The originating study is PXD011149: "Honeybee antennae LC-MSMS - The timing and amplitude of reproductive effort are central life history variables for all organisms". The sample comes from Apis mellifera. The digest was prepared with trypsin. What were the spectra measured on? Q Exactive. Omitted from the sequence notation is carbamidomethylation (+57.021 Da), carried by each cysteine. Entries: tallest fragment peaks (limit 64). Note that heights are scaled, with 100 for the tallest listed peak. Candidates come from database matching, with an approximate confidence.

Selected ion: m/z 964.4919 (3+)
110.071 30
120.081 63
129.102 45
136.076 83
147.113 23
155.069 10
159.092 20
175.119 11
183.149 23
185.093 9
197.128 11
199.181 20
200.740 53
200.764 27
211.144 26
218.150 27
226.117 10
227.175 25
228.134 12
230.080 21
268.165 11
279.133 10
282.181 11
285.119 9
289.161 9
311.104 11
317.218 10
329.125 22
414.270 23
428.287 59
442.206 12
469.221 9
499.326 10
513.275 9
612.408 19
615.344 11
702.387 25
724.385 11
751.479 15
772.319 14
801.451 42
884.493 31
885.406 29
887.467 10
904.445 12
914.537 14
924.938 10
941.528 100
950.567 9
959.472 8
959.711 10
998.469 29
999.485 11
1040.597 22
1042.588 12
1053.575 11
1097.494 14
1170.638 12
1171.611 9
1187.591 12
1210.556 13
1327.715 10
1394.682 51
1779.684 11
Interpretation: ILAGDYDHLPEVAFYM(+15.99)VGPIEEVVAK, fairly high, 90%
Mods: oxidation on M16
Elemental formula: C134H203N29O40S
Calculated mass: 2890.4463 Da
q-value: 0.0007
Precursor neutral mass: 2890.454 Da
Residues the ladder does not order: A3-H8, L9-A13, F14-M16, G18-V23
Fragment annotation: 110.071 [Imm-H], 120.081 [Imm-F], 129.102 [y1-H2O], 136.076 [Imm-Y], 147.113 [y1], 199.181 [a2], 218.150 [y2], 227.175 [b2], 268.165 [internal GPI], 317.218 [y3], 885.406 [b8], 941.528 [y9], 1040.597 [y10], 1394.682 [b13]